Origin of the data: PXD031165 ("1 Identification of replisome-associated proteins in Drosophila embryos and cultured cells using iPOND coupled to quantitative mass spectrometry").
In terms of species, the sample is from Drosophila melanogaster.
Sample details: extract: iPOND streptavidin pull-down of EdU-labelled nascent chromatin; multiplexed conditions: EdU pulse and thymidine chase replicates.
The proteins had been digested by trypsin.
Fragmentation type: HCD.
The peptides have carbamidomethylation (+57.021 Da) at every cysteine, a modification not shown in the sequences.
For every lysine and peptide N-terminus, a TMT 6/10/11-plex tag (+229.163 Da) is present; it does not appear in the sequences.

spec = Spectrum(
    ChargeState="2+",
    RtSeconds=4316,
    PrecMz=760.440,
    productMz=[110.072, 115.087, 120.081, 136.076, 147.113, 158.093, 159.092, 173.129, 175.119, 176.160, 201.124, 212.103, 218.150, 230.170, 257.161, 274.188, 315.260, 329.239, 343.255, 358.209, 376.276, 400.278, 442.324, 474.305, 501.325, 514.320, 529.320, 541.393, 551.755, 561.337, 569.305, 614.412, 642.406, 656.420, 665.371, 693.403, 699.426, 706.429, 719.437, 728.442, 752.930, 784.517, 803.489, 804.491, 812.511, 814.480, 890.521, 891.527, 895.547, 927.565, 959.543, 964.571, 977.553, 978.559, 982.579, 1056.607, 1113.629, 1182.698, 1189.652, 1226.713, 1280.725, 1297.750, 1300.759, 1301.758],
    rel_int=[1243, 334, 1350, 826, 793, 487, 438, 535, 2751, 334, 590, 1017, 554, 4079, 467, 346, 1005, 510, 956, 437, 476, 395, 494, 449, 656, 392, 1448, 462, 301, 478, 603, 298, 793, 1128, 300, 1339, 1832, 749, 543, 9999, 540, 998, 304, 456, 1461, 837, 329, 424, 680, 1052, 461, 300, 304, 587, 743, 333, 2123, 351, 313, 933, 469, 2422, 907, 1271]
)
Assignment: LGELGLM[Oxidation]SVTVR, 99%
Elemental formula: C63[13C]4H119N16[15N]O20S | Calculated mass: 1518.8643 Da | Bonds covered: 10 of 11 | Source protein: Short-chain specific acyl-CoA dehydrogenase, mitochondrial (Dmel\CG4860, Q9VGC2) | Residues: 77-88 | Species: Drosophila melanogaster | Neutral mass: 1518.865 Da
Marked peaks: 158.093 [y1-NH3+], 175.119 [y1+], 230.170 [intact tag], 257.161 [y2-NH3+], 274.188 [y2+], 315.260 [a1+], 343.255 [b1+], 358.209 [y3-NH3+], 400.278 [b2+], 474.305 [y4+], 501.325 [a3+], 529.320 [b3+], 561.337 [y5+], 614.412 [a4+], 642.406 [b4+], 699.426 [b5+], 728.442 [precursor-CH4SO++], 784.517 [a6+], 812.511 [b6+], 814.480 [y8-CH4SO+], 895.547 [b7-CH4SO+], 927.565 [y9-CH4SO+], 959.543 [b7+], 982.579 [b8-CH4SO+], 1056.607 [y10-CH4SO+], 1113.629 [y11-CH4SO+], 1182.698 [b10-CH4SO+]